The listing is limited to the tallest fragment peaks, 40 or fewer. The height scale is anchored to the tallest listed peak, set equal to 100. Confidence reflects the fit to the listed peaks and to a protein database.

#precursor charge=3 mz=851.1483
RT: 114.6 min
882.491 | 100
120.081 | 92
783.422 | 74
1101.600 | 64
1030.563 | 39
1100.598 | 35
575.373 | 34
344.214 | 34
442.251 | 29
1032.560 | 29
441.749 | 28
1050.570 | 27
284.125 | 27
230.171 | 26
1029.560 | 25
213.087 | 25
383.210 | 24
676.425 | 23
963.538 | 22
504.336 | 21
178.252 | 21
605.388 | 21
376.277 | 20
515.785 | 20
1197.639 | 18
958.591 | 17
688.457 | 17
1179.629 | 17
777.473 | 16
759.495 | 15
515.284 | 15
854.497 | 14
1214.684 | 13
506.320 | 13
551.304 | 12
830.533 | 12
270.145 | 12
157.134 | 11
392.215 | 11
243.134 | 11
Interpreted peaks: 376.277 y(1), 504.336 y(2), 575.373 y(3), 688.457 y(4), 759.495 y(5), 830.533 y(6), 958.591 y(8), 506.320 b(2), 605.388 b(3), 676.425 b(4), 777.473 b(5), 963.538 b(7), 1050.570 b(8), 1197.639 b(9), 1032.560 b(8)-H2O, 1179.629 b(9)-H2O, 284.125 int PDA, 120.081 imm. F, 230.171 intact tag
Best hit: [TMT6plex]-IYVATGESFPDALGAAALAQK[TMT6plex]
Reliability: high
Modified residues: a TMT 6/10/11-plex tag on the N-terminus and a TMT 6/10/11-plex tag on K21 | Calculated mass: 2550.4099 Da | Matched intensity: 43% | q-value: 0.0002 | Protein match: Ig domain protein (Dhaf_4481, B8FWI4) | Precursor neutral mass: 2550.423 Da | Residues whose order the peaks leave open: I1-Y2, G6-E7, P10-L13, G14-A15

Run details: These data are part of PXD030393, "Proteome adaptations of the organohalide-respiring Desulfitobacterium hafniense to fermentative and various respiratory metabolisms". The specimen is from Desulfitobacterium hafniense DCB-2. Sample conditions: strain: DCB-2; material: cells; extract: OFF-Gel peptide fraction; fraction: 02. The digest was prepared with trypsin. Peptides were fragmented with HCD and the spectra were recorded on Orbitrap Fusion Lumos.